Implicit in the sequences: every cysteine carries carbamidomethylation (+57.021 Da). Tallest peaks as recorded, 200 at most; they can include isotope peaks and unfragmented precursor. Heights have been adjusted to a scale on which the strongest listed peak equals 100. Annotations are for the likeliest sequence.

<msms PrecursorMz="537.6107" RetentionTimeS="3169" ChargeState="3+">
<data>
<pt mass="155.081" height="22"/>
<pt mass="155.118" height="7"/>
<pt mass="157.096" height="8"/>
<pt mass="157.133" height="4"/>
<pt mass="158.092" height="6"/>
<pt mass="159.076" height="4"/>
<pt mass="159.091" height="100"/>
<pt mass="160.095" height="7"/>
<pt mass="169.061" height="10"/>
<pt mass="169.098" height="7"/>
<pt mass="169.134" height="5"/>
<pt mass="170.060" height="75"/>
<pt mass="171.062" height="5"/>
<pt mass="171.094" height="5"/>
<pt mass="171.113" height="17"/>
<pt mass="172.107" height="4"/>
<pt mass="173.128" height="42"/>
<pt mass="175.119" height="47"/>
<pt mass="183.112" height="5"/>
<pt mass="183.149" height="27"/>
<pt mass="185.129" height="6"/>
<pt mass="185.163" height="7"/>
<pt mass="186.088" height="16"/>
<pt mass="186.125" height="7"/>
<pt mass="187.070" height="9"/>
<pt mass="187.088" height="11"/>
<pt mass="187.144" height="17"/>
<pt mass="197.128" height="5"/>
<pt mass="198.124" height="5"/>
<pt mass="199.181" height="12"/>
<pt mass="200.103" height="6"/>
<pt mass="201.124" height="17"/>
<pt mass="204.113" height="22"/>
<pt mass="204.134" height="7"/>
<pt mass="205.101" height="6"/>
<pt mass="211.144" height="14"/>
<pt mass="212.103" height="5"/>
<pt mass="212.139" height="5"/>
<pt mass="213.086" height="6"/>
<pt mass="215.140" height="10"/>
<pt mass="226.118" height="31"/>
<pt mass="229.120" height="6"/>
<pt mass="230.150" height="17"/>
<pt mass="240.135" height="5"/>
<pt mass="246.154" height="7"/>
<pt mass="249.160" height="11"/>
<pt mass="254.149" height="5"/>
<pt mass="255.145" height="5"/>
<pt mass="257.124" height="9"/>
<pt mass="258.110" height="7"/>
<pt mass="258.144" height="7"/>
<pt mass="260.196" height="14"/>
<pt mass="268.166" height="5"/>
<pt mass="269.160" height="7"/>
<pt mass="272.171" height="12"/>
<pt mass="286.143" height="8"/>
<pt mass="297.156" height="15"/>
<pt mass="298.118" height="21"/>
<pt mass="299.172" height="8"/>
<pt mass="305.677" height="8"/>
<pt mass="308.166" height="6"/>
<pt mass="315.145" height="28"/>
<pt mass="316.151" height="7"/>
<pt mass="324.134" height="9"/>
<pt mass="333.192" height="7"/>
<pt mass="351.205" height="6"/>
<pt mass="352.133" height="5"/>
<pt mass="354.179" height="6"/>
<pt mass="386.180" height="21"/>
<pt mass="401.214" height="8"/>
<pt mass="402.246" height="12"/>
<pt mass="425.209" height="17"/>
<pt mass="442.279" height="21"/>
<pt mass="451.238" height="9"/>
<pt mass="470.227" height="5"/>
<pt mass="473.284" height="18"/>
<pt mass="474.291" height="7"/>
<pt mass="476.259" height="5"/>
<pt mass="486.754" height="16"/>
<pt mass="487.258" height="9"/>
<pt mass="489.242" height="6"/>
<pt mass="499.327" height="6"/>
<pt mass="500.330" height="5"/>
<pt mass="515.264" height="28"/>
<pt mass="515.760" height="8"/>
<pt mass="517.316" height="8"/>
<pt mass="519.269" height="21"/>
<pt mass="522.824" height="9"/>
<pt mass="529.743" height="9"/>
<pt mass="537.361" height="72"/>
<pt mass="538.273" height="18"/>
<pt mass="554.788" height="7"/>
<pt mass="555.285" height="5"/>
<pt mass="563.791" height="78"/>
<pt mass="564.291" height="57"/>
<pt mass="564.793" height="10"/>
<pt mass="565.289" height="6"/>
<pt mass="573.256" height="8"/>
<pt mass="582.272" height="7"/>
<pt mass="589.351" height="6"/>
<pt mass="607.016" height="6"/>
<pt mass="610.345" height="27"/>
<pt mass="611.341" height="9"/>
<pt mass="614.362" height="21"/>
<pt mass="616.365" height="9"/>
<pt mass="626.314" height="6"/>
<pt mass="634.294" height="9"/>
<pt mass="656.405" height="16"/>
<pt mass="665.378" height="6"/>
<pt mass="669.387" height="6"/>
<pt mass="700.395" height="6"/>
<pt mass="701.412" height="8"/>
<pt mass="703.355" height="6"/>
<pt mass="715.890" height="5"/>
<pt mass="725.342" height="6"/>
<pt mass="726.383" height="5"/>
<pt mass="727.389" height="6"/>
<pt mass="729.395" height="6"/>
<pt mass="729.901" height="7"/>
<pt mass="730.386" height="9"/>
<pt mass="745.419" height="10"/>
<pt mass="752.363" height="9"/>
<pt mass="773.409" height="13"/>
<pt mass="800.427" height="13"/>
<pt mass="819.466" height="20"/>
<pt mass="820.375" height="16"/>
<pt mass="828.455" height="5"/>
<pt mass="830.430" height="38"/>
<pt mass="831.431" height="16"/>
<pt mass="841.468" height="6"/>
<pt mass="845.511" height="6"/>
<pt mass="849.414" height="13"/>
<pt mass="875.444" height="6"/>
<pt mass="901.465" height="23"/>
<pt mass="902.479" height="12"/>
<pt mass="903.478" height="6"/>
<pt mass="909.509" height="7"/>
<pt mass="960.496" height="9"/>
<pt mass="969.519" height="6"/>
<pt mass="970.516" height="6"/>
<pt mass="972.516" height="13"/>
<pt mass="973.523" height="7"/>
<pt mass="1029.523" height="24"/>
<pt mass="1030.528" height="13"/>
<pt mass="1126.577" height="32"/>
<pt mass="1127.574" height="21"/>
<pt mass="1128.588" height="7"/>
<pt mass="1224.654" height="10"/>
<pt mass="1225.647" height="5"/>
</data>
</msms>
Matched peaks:
y1 +R: 175.119
y2 +A: 246.154
y4 +GV: 402.246
y5 +A: 473.284
y6 +H: 610.345
y6++: 305.677
y7 +Y: 773.409
y8 +G: 830.430
y9 +A: 901.465
y9++: 451.238
y10++ +A: 486.754
y11 +G: 1029.523
y11++: 515.264
y12 +P: 1126.577
y12++: 563.791
b2 +WQ: 315.145
b3 +A: 386.180
y1-NH3: 158.092
b2-NH3: 298.118
internal GAA: 200.103
internal PGA: 226.118
internal VPG: 254.149
internal GAAG: 257.124
internal AVP: 268.166
internal PGAA: 297.156
internal QAV: 299.172
internal PGAAG: 354.179
immonium W: 159.091
immonium W isotope: 160.095
b2 isotope: 316.151
y5 isotope: 474.291
y10++ isotope: 487.258
y12++ isotope: 564.291
y12++ 2nd isotope: 564.793
y12++ 3rd isotope: 565.289
y8 isotope: 831.431
y11 isotope: 1030.528
y12 isotope: 1127.574
Suggested sequence: WQAVPGAAGYHAGVAR
Probability correct: 0.99
Molecular formula: C73H107N23O19
Monoisotopic mass: 1609.8114 Da
Bonds covered: 13 of 15
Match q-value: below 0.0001
Neutral mass: 1609.810 Da

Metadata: The sample is from Cupriavidus metallidurans CH34. Recorded for this sample: medium: Tris-buffered mineral salt medium with sodium gluconate. The peptides come from proteins digested with trypsin. Spectra from Orbitrap Exploris 480, fragmentation method HCD.